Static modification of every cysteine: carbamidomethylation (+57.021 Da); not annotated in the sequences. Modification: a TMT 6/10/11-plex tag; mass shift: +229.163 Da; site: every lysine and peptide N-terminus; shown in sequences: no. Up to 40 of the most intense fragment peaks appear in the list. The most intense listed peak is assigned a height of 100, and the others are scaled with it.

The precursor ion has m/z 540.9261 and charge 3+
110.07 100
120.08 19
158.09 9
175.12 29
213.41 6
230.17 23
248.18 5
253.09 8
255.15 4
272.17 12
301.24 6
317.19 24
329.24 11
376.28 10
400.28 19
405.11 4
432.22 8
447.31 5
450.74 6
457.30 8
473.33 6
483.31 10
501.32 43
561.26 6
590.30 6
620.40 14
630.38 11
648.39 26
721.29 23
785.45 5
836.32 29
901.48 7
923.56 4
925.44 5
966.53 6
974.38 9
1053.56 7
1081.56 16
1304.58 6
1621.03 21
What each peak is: 175.12 y1 +R | 317.19 y3 +AA | 432.22 y4 +D | 561.26 y5 +E | 721.29 y6 +C | 836.32 y7 +D | 329.24 b1 +V | 400.28 b2 +A | 501.32 b3 +T | 648.39 b4 +F | 785.45 b5 +H | 450.74 b6^2+ +D | 1304.58 b9 +CED | 158.09 y1-NH3 | 483.31 b3-H2O | 630.38 b4-H2O | 301.24 a1 | 473.33 a3 | 620.40 a4 | 253.09 internal HD | 405.11 internal DCE | 110.07 imm H | 120.08 imm F | 230.17 cleaved tag
Call: VATFHDCEDAAR
Confidence: 0.99
Runners-up: none found
PTMs: only the fixed ones | Molecular formula: C65[13C]4H106N19[15N]O23S | Calculated mass: 1619.7565 Da | Bonds covered: 10 of 11 | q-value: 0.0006 | Protein match: Dolichol-phosphate mannosyltransferase subunit 3 (DPM3, Q9P2X0) | Protein positions: 61-72 | Organism: Homo sapiens | Measured neutral mass: 1619.756 Da | Order not shown by the fragments: none

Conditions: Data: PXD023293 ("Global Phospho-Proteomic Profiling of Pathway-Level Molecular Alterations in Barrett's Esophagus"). Sample: Homo sapiens. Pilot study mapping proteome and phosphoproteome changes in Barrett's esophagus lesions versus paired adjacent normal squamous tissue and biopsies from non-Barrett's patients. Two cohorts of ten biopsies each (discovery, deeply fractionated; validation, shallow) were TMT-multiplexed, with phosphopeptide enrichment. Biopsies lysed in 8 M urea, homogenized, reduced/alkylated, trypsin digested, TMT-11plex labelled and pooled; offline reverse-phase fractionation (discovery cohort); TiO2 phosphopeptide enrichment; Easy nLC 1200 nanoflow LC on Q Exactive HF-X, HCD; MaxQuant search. The proteins had been digested by trypsin. Instrument of acquisition: Q Exactive HF-X. Fragment peaks have been charge-reduced to 1+ wherever their charge could be determined.